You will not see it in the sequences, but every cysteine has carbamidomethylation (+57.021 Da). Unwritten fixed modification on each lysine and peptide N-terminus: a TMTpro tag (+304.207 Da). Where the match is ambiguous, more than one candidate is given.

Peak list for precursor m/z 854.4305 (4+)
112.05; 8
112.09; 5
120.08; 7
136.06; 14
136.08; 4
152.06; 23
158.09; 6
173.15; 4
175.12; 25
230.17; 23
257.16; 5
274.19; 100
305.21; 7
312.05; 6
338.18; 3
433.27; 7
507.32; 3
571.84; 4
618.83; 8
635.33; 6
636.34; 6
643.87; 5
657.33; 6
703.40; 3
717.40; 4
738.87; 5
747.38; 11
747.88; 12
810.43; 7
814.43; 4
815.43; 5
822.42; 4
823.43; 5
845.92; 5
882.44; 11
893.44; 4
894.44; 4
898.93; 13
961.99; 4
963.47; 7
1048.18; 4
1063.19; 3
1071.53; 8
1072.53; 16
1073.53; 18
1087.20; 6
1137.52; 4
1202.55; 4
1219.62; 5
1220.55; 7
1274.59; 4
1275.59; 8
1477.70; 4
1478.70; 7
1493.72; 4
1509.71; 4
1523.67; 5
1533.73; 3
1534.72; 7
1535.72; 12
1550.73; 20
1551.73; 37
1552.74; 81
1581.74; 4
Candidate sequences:
* KFEEGSFANSTDQEPTRPQPGGGDVR [90%]
PTMs: only the fixed ones; Chemical formula: C134[13C]14H230N38[15N]4O50; Precursor mass error: -4.9 ppm; Matched intensity: 36%; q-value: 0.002; Organism: Homo sapiens; Observed mass: 3413.693 Da; Order not fixed by the main ion series: K1-E3, G5-S6, A8-N9, S10-D12, Q13-E14, P15-R17, P18-Q19, P20-D24
Interpreted peaks:
- 175.12: y1
- 274.19: y2
- 657.33: y7
- 882.44: y9
- 618.83: y12++
- 747.38: y14++
- 898.93: y17++
- 507.32: b3++
- 571.84: b4++
- 643.87: b6++
- 717.40: b7++
- 158.09: y1-NH3
- 257.16: y2-NH3
- 1219.62: y12-NH3
- 738.87: y14-NH3++
- 112.09: immonium R-NH3
- 120.08: immonium F
- 305.21: whole tag
- 747.88: y14++ M+1

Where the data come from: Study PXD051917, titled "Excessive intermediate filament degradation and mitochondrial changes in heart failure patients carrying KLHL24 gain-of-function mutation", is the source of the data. In terms of species, the sample is from Homo sapiens. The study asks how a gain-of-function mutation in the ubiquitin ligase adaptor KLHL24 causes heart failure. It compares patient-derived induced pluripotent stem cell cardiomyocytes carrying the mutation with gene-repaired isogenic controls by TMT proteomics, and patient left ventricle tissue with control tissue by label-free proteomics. The proteins had been digested by trypsin. Instrument used: Orbitrap Exploris 480. Fragmentation used: HCD.